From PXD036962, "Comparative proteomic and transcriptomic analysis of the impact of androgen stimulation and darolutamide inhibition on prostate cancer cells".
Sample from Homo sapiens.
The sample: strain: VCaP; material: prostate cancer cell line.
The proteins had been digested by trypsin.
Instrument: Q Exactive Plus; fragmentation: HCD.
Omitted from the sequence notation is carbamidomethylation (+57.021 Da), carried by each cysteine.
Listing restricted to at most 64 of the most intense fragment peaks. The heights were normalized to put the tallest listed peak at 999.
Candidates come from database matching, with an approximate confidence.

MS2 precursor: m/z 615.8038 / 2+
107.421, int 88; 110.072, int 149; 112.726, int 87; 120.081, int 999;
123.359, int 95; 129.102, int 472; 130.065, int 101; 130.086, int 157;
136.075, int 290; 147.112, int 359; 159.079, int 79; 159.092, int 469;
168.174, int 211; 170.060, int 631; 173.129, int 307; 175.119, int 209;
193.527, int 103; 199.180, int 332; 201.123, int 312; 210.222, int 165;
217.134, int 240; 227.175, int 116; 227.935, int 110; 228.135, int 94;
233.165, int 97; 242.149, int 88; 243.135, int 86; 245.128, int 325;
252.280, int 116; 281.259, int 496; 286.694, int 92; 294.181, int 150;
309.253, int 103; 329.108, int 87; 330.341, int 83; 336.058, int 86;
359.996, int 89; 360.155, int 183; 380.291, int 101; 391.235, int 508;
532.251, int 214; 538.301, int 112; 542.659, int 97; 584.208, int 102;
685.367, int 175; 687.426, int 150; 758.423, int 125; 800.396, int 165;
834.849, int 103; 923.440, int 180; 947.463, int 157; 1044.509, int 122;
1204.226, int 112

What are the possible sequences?
WPFDFFPFK (prob. 99%)

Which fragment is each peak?
  147.112 y1
  294.181 y2
  391.235 y3
  538.301 y4
  685.367 y5
  800.396 y6
  947.463 y7
  1044.509 y8
  129.102 y1-H2O
  130.086 y1-NH3
  360.155 internal PFD
  120.081 F immonium
  159.092 W immonium

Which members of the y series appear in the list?
y1, y2, y3, y4, y5, y6, y7 and y8.

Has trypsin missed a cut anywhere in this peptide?
Zero.